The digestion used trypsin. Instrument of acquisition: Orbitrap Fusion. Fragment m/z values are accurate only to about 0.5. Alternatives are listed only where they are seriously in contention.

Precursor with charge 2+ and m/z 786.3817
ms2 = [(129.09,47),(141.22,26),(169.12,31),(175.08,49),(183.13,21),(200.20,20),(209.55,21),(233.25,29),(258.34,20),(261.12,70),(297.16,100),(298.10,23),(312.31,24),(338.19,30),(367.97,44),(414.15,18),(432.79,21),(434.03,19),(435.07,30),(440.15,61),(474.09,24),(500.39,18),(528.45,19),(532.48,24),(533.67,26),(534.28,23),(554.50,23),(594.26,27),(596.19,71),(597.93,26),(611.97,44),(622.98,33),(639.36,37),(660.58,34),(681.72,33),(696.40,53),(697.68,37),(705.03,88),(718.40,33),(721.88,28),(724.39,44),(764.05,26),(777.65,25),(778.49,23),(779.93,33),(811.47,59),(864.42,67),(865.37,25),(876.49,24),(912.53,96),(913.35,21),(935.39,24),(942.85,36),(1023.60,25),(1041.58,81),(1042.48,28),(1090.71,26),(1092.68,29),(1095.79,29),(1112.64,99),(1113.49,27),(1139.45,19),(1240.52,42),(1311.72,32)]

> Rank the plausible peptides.
  YPAQAETSQGVGAHR (prob. 99%)

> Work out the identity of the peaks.
175.08: y1
312.31: y2
440.15: y4
596.19: y6
724.39: y7
811.47: y8
912.53: y9
1041.58: y10
1112.64: y11
1240.52: y12
1311.72: y13
705.03: y14++
261.12: b2
233.25: a2
777.65: precursor-H2O++
913.35: y9 iso1
1042.48: y10 iso1
1113.49: y11 iso1

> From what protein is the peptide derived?
Oxidoreductase, 2OG-Fe(II) oxygenase family protein (MSMEG_0414, A0QPI9), residues 195 to 209; number of other genes with the same peptide: 1.

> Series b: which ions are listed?
b2.